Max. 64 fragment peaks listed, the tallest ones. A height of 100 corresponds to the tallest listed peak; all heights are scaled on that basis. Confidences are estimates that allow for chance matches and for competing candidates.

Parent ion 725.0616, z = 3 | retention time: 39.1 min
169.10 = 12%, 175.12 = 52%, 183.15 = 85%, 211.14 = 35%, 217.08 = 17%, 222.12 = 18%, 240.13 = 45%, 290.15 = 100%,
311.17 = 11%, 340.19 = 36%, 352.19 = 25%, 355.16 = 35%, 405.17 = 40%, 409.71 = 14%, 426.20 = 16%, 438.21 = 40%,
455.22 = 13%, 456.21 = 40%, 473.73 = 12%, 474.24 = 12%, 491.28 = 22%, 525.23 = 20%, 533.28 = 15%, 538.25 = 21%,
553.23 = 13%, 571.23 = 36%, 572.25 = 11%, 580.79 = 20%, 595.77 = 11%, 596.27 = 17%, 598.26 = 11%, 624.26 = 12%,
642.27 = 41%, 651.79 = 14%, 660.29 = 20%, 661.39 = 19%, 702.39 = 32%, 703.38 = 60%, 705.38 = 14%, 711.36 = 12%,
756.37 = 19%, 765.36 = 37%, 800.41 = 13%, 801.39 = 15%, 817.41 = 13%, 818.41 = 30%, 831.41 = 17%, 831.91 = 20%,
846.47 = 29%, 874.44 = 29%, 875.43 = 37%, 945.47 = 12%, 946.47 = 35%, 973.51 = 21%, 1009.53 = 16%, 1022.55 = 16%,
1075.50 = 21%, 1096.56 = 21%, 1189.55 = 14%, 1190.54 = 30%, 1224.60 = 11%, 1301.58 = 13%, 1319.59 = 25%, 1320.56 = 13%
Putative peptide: KVAVLHDK[Carboxymethyl]QSYGQGIASSVK [less likely]
Matched peaks: 211.14 is b(2)-NH3 | 491.28 is y(5) | 661.39 is y(7) | 831.91 is y(15)^2 | 846.47 is y(9) | 973.51 is y(18)^2 | 1009.53 is y(10) | 1096.56 is y(11) | 1224.60 is y(12)

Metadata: Sample organism: Cupriavidus metallidurans CH34. Sample conditions: medium: Tris-buffered mineral salt medium with sodium gluconate. Digestion: trypsin. Recorded with HCD fragmentation (instrument: Orbitrap Exploris 480).